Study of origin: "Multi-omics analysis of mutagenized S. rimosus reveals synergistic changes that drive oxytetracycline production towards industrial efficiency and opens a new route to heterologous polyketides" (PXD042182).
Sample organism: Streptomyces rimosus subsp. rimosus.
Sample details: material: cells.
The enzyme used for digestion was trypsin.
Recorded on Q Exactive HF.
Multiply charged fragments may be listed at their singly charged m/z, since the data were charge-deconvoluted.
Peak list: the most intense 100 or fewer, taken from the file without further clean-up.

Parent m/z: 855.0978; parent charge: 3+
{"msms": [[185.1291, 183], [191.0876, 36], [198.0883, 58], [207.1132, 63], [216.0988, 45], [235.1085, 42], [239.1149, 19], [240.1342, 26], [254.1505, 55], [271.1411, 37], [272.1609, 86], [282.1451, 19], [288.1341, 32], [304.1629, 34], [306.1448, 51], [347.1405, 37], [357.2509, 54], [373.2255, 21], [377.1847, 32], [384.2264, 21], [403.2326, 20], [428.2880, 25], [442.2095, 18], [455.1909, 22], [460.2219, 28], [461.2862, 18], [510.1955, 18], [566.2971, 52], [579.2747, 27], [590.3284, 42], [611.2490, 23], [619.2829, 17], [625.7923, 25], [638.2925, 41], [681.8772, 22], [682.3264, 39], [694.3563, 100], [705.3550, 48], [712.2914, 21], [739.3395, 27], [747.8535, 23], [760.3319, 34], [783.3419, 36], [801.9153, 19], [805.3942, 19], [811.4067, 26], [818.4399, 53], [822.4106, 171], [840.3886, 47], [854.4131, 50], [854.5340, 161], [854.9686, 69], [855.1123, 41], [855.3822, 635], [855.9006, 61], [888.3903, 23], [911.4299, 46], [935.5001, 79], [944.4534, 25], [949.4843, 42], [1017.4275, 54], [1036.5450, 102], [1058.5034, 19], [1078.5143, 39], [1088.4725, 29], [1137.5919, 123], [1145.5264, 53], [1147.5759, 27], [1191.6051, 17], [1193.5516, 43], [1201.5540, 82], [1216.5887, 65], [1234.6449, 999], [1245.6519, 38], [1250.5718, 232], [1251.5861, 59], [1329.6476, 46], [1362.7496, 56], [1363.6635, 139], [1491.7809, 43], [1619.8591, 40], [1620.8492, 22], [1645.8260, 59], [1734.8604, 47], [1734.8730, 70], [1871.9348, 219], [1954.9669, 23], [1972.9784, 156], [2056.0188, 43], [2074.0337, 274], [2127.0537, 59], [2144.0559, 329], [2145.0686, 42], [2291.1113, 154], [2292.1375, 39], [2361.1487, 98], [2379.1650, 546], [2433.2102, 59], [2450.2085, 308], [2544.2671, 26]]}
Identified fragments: 304.16 y2, 403.23 y3, 566.30 y4, 694.36 y5, 822.41 y6, 935.50 y7, 1036.55 y8, 1137.59 y9, 1234.64 y10, 1362.75 y11, 681.88 y11++, 1491.78 y12, 1619.86 y13, 1734.86 y14, 1871.93 y15, 1972.98 y16, 2074.03 y17, 2379.17 y20, 2450.21 y21, 185.13 b2, 272.16 b3, 944.45 b9, 1201.55 b11, 1329.65 b12, 805.39 y6-NH3, 801.92 y13-NH3++, 1954.97 y16-H2O, 2056.02 y17-H2O, 2127.05 y18-H2O, 2361.15 y20-H2O, 2433.21 y21-NH3, 1216.59 y21-H2O++, 254.15 b3-H2O, 811.41 b8-H2O, 2144.06 b19-NH3, 207.11 internal-SF-CO, 235.11 internal-SF, 239.11 internal-TH, 288.13 internal-ASF-H2O, 306.14 internal-ASF, 377.18 internal-ASFA, 455.19 internal-TTHD, 510.20 internal-HDQE, 1620.85 y13 iso1, 2145.07 b19-NH3 iso1
Interpretation: IASFATTHDQEKPTTLQQYVER [high, 99%]
Precursor mass error: +0.1 ppm | Bond coverage: 19 of 21 | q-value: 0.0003 | Residues the ladder does not order: F4-A5, E21-R22